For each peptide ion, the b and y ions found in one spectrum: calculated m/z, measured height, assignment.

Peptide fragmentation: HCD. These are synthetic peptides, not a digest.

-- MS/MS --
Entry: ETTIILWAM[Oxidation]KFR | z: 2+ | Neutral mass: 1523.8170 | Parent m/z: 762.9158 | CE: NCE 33
m/z (Th)	norm. int.	Annotation
175.119	0.12	y1
231.098	0.07	b2
322.187	0.09	y2
332.145	0.45	b3
427.721	0.07	y6(2+)
445.229	0.40	b4
450.282	0.09	y3
484.263	0.12	y7(2+)
540.805	0.14	y8(2+)
558.313	0.19	b5
597.318	0.16	y4
647.871	0.13	y10(2+)
668.355	0.43	y5
671.397	0.04	b6
698.394	0.05	y11(2+)
854.434	0.85	y6
857.477	0.01	b7
928.514	0.01	b8
967.518	1.00	y7
1080.602	0.68	y8
1193.686	0.12	y9
1294.734	0.07	y10

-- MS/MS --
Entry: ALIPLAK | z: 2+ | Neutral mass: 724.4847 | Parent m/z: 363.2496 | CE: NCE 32
m/z (Th)	norm. int.	Annotation
147.113	0.12	y1
185.128	0.44	b2
214.647	0.09	y4(2+)
218.150	0.61	y2
271.189	0.01	y5(2+)
298.213	0.01	b3
331.234	0.18	y3
395.265	0.08	b4
428.287	1.00	y4
508.349	0.01	b5
541.371	0.26	y5
654.455	0.02	y6

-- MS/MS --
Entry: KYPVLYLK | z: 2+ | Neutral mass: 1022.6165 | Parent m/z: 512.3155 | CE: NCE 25
m/z (Th)	norm. int.	Annotation
147.113	0.05	y1
260.197	0.02	y2
292.166	0.20	b2
366.736	0.07	y6(2+)
382.721	0.01	b6(2+)
423.260	0.03	y3
448.268	0.03	y7(2+)
536.344	0.03	y4
601.371	0.01	b5
635.413	0.02	y5
732.465	1.00	y6
764.434	0.02	b6
877.518	0.04	b7
895.529	0.26	y7

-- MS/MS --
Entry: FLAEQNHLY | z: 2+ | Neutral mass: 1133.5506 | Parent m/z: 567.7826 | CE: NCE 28
m/z (Th)	norm. int.	Annotation
182.081	0.17	y1
261.160	0.37	b2
295.165	0.02	y2
332.197	0.07	b3
337.666	0.01	y5(2+)
420.704	0.03	b7(2+)
432.224	0.05	y3
437.706	0.03	y7(2+)
461.239	0.01	b4
477.246	0.02	b8(2+)
494.248	0.04	y8(2+)
546.267	0.05	y4
589.298	0.01	b5
674.326	0.09	y5
703.341	0.01	b6
803.368	0.17	y6
840.400	0.03	b7
874.405	1.00	y7
953.484	0.01	b8
987.489	0.11	y8

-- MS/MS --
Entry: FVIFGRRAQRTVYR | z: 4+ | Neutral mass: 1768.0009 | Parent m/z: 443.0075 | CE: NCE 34
m/z (Th)	norm. int.	Annotation
175.119	0.59	y1
247.144	0.13	b2
338.182	0.04	y2
411.244	0.02	b10(3+)
411.733	0.01	y6(2+)
421.578	0.12	y10(3+)
447.251	0.06	y7(2+)
470.601	0.19	y11(3+)
507.297	0.01	b4
508.295	1.00	y12(3+)
525.302	0.03	y8(2+)
532.304	0.04	b13(3+)
538.298	0.16	y4
538.312	0.16	b9(2+)
541.318	0.55	y13(3+)
564.318	0.02	b5
716.420	0.06	b12(2+)

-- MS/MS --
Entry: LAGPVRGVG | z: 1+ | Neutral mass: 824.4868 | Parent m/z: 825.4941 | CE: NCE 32
m/z (Th)	norm. int.	Annotation
242.150	0.15	b3
339.203	0.21	b4
388.230	0.20	y4
438.271	0.26	b5
584.352	0.17	y6
594.372	1.00	b6
641.373	0.24	y7
750.462	0.15	b8

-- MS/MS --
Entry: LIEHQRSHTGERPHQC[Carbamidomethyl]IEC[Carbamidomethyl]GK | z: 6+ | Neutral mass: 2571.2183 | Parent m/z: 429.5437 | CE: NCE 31
m/z (Th)	norm. int.	Annotation
147.113	0.30	y1
204.134	0.53	y2
227.175	0.20	b2
364.165	1.00	y3
493.208	0.79	y4
501.267	0.09	b8(2+)
560.289	0.57	b14(3+)
570.260	0.09	y14(3+)
602.975	0.22	b15(3+)
606.292	0.16	y5
656.319	0.15	b16(3+)
693.990	0.12	y17(3+)

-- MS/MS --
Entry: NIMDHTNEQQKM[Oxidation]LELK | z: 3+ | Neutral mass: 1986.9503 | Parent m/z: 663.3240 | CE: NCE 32
m/z (Th)	norm. int.	Annotation
147.113	0.37	y1
228.134	0.57	b2
260.197	0.60	y2
359.175	0.07	b3
389.231	0.10	y6(2+)
389.239	0.10	y3
474.202	0.03	b4
478.201	0.02	b8(2+)
502.324	0.11	y4
517.289	0.04	y8(2+)
611.261	0.05	b5
638.832	0.04	y10(2+)
649.359	0.14	y5
670.307	0.01	b11(2+)
689.356	0.17	y11(2+)
712.308	0.05	b6
743.824	0.04	b12(2+)
757.885	0.37	y12(2+)
777.454	0.11	y6
800.366	0.04	b13(2+)
815.399	0.30	y13(2+)
826.351	0.02	b7
864.888	0.09	b14(2+)
880.919	1.00	y14(2+)
905.512	0.07	y7
921.430	0.03	b15(2+)
937.461	0.05	y15(2+)
955.394	0.10	b8
1033.571	0.03	y8
1083.452	0.08	b9
1162.614	0.03	y9
1211.511	0.07	b10
1276.657	0.05	y10
1339.606	0.02	b11
1377.704	0.03	y11

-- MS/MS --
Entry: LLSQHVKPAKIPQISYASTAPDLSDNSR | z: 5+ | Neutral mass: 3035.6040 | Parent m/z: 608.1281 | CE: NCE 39
m/z (Th)	norm. int.	Annotation
175.119	0.22	y1
227.175	0.26	b2
262.151	0.09	y2
289.630	0.01	y5(2+)
314.207	0.03	b3
346.172	0.05	y6(2+)
376.194	0.73	y3
403.748	0.01	b7(2+)
442.266	0.02	b4
452.212	0.61	y8(2+)
480.961	0.03	b13(3+)
487.731	0.02	y9(2+)
491.221	0.32	y4
547.666	0.02	b15(3+)
551.840	0.06	b10(2+)
578.253	1.00	y5
579.325	0.14	b5
602.021	0.01	b16(3+)
608.382	0.06	b11(2+)
656.909	0.02	b12(2+)
678.393	0.28	b6
691.337	0.80	y6
720.938	0.08	b13(2+)
777.480	0.05	b14(2+)
806.364	0.61	y7
806.488	0.05	b7
820.996	0.10	b15(2+)
902.528	0.04	b16(2+)
903.417	0.50	y8
938.046	0.03	b17(2+)
974.578	0.02	b9
1102.673	0.03	b10
1215.757	0.06	b11

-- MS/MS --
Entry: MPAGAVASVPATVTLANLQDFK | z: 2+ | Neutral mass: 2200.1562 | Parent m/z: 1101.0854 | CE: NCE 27
m/z (Th)	norm. int.	Annotation
147.113	0.01	y1
229.101	0.01	b2
294.181	0.04	y2
300.138	0.04	b3
357.159	0.03	b4
409.208	0.03	y3
428.196	0.14	b5
527.265	0.22	b6
537.267	0.03	y4
598.302	0.17	b7
650.351	0.03	y5
685.334	0.10	b8
709.388	0.02	y13(2+)
764.394	0.06	y6
784.402	0.23	b9
835.431	0.07	y7
948.515	0.03	y8
952.492	0.01	b11
1035.565	0.02	y21(2+)
1049.563	0.10	y9
1148.631	0.04	y10
1249.679	0.03	y11
1253.656	0.01	b14
1320.716	0.02	y12
1417.769	1.00	y13
1437.777	0.01	b16
1516.837	0.09	y14
1603.869	0.14	y15
1674.906	0.15	y16
1973.070	0.01	y20

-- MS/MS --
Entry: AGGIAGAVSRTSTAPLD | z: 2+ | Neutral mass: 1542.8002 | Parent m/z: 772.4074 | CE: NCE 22
m/z (Th)	norm. int.	Annotation
134.045	0.01	y1
186.087	0.01	b3
247.129	0.02	y2
299.171	0.08	b4
344.182	1.00	y3
370.208	0.09	b5
415.219	0.14	y4
427.230	0.03	b6
498.267	0.07	b7
516.266	0.02	y5
565.302	0.01	b13(2+)
597.336	0.08	b8
600.820	0.05	b14(2+)
603.298	0.02	y6
623.325	0.02	y13(2+)
649.347	0.07	b15(2+)
679.867	0.01	y14(2+)
684.367	0.02	b9
704.346	0.03	y7
705.889	0.11	b16(2+)
708.378	0.01	y15(2+)
736.889	0.01	y16(2+)
840.469	0.04	b10
860.447	0.03	y8
941.516	0.04	b11
947.479	0.13	y9
1028.548	0.04	b12
1046.548	0.09	y10
1117.585	0.04	y11
1129.596	0.10	b13
1174.606	0.14	y12
1200.633	0.64	b14
1245.643	0.10	y13

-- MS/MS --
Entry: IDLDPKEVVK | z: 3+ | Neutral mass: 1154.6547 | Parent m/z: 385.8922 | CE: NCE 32
m/z (Th)	norm. int.	Annotation
147.113	0.45	y1
173.128	0.01	y3(2+)
229.118	0.83	b2
246.181	0.16	y2
301.697	0.02	y5(2+)
342.202	0.05	b3
345.250	0.10	y3
350.224	1.00	y6(2+)
407.737	0.04	y7(2+)
457.229	0.04	b4
464.279	0.02	y8(2+)
474.292	0.27	y4
521.793	0.06	y9(2+)
602.387	0.30	y5
682.377	0.01	b6
699.440	0.31	y6
811.420	0.01	b7
814.467	0.07	y7

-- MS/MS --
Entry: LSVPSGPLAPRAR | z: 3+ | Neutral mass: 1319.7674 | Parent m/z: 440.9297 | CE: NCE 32
m/z (Th)	norm. int.	Annotation
175.119	0.07	y1
201.123	0.09	b2
390.746	0.02	y7(2+)
419.256	0.09	y8(2+)
462.772	0.18	y9(2+)
499.310	0.03	y4
511.299	1.00	y10(2+)
560.833	0.06	y11(2+)
570.347	0.02	y5
604.349	0.09	y12(2+)
924.537	0.02	y9

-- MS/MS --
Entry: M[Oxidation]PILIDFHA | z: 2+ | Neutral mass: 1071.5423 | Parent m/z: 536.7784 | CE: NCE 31
m/z (Th)	norm. int.	Annotation
227.114	0.95	y2
245.095	0.47	b2
358.180	0.62	b3
374.182	0.70	y3
463.261	0.25	y8(2+)
471.264	0.16	b4
489.209	0.74	y4
584.348	0.06	b5
602.293	0.82	y5
699.375	0.20	b6
715.377	1.00	y6
828.461	0.47	y7
925.514	0.40	y8